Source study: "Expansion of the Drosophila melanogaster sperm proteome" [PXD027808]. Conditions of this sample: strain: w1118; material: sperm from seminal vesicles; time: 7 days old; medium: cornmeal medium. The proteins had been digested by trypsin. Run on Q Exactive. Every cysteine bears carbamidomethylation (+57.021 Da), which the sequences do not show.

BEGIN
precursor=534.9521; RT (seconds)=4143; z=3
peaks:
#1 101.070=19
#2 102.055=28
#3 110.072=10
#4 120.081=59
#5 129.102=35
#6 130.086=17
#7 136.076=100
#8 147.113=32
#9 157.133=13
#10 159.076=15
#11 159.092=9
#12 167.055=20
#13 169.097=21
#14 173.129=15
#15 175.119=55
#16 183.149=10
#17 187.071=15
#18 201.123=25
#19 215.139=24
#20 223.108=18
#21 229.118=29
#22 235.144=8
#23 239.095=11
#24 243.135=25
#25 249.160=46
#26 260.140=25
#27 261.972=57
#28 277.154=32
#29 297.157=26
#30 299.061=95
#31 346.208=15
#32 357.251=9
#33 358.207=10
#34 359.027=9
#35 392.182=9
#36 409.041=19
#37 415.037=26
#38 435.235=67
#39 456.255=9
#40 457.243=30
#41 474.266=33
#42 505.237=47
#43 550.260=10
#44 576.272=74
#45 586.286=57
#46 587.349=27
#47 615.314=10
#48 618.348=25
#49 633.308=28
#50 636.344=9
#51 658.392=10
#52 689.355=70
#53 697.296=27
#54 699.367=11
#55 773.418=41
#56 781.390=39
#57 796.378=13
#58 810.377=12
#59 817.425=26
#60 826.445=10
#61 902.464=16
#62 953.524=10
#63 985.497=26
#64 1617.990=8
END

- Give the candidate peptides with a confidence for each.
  {"IYVEIPAQLANTDR": 0.99}

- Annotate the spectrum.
  y1+ (175.119) | y4+ (505.237) | y5+ (576.272) | y6+ (689.355) | y7+ (817.425) | y9+ (985.497) | b2+ (277.154) | b5+ (618.348) | b3-H2O+ (358.207) | a2+ (249.160) | int PAQ (297.157) | int YVE (392.182) | Imm-Q (101.070) | Imm-E (102.055) | Imm-Y (136.076)

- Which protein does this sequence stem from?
  FI06016p (CG15287-RA, B5RIX4), residues 1424 to 1437 (not unique: other genes encoding it, 1).

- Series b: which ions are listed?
  b2 and b5.

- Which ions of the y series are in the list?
  y1, y4, y5, y6, y7 and y9.

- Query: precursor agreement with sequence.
  Calculation gives m/z 534.9544, hence an error of -4.3 ppm.